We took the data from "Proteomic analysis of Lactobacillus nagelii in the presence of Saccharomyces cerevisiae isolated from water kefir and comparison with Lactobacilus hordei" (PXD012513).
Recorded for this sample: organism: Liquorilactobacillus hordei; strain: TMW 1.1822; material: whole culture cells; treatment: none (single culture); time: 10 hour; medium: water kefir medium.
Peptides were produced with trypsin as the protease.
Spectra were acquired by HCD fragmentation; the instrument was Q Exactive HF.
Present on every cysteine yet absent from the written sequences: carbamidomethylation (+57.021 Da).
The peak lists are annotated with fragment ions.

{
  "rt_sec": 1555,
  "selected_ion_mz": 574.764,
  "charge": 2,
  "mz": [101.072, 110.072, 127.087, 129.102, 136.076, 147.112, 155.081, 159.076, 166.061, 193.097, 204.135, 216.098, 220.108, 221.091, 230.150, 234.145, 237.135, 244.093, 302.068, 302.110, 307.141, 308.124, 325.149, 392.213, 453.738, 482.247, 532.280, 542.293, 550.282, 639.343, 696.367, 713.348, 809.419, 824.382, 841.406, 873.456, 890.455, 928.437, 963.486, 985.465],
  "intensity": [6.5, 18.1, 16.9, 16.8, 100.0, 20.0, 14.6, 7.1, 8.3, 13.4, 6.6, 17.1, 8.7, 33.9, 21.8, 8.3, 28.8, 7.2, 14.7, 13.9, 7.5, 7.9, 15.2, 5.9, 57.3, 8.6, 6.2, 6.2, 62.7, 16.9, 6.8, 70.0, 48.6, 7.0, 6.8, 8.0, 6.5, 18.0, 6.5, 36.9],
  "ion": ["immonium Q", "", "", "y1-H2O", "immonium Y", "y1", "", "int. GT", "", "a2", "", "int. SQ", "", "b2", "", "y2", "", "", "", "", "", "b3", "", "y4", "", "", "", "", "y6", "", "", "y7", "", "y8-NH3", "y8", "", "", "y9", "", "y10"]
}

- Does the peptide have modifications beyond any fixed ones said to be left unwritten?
  Nope.

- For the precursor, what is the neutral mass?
  1147.513 Da, which is the difference m/z − 1.00728 multiplied by 2.

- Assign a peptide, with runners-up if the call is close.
  YGSQYGTSASK (prob. 0.99)